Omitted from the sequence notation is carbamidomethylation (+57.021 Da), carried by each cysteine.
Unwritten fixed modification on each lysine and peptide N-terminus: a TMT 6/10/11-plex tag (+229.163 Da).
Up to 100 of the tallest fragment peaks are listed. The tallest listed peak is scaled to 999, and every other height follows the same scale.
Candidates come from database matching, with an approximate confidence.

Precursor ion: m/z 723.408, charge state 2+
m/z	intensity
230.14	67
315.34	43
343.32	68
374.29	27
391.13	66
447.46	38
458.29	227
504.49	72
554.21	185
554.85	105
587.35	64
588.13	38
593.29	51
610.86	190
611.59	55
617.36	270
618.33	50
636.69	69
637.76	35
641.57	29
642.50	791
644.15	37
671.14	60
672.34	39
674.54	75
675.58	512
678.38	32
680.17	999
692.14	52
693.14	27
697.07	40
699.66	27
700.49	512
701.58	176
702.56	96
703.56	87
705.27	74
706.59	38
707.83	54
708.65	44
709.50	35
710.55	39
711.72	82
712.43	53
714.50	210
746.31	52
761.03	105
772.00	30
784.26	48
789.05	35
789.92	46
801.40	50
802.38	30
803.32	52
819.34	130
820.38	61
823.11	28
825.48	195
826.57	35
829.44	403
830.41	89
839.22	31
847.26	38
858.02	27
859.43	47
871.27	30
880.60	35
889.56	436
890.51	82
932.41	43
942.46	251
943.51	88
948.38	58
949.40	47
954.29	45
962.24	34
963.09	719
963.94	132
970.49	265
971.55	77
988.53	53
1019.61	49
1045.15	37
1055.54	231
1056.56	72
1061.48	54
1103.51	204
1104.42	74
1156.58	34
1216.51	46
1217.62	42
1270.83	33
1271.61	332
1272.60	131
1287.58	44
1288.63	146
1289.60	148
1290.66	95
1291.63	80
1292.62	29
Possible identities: {"IDT[+27.9949]IEIITDR": "very likely, 90%"}
Mods: formylation on T3
Chemical formula: C60[13C]4H109N14[15N]O22
Monoisotopic mass: 1444.7976 Da
Explained intensity: 34%
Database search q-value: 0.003
Taxon: Homo sapiens
Ions assigned: 391.13 y3; 617.36 y5; 746.31 y6; 859.43 y7; 988.53 y8; 1103.51 y9; 343.32 b1; 458.29 b2; 587.35 b3; 700.49 b4; 829.44 b5; 942.46 b6; 1055.54 b7; 1156.58 b8; 1271.61 b9; 970.49 y8-H2O; 801.40 a5; 714.50 p-H2O^2; 618.33 y5 13C; 701.58 b4 13C; 830.41 b5 13C; 943.51 b6 13C; 1056.56 b7 13C; 1104.42 y9 13C; 1272.60 b9 13C

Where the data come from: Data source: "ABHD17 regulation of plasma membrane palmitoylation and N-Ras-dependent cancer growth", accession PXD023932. Derived from Homo sapiens. Conditions of this sample: strain: OCI-AML3; material: cells. The proteins underwent trypsin digestion. Fragmentation = CID. Fragment m/z values are accurate only to about 0.5.